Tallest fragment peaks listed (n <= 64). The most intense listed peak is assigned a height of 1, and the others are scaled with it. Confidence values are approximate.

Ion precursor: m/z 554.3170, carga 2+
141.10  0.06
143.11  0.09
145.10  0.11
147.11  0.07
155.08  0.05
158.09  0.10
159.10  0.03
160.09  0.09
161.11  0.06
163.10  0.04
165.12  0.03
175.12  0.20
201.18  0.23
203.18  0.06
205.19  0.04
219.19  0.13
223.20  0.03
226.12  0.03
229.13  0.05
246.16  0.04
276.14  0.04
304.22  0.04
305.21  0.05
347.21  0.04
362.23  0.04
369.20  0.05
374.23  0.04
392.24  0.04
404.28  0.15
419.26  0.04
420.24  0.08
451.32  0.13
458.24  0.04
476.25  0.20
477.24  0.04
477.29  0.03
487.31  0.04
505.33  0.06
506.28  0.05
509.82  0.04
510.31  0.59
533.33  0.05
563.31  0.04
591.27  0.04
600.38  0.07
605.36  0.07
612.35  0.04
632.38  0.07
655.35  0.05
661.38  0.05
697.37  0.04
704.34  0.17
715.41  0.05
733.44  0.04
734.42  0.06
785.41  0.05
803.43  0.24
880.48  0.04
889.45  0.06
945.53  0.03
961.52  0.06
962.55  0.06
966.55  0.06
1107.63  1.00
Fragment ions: 175.12 [y1], 246.16 [y2], 347.21 [y3], 476.25 [y4], 591.27 [y5], 704.34 [y6], 404.28 [b1], 632.38 [b3], 229.13 [y2-17], 458.24 [y4-18], 1107.63 [precursor], 305.21 [whole tag]
Possible identities: {"(+304.21)-VLDETAR": 0.99}
Modified residues: an iTRAQ 8-plex tag on the N-terminus
Formula: C40[13C]7H82N13[15N]O16
Monoisotopic mass: 1106.6238 Da
Explained intensity: 35%
Backbone bonds with an ion: 6 of 6
Protein: Lamin-B2 (LMNB2, Q03252)

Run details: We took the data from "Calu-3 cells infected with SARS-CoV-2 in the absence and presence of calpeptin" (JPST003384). Material from Homo sapiens was analysed. The sample: strain: Calu-3; material: cells. Cleaved with trypsin. The experiment used TripleTOF 5600 as its mass spectrometer.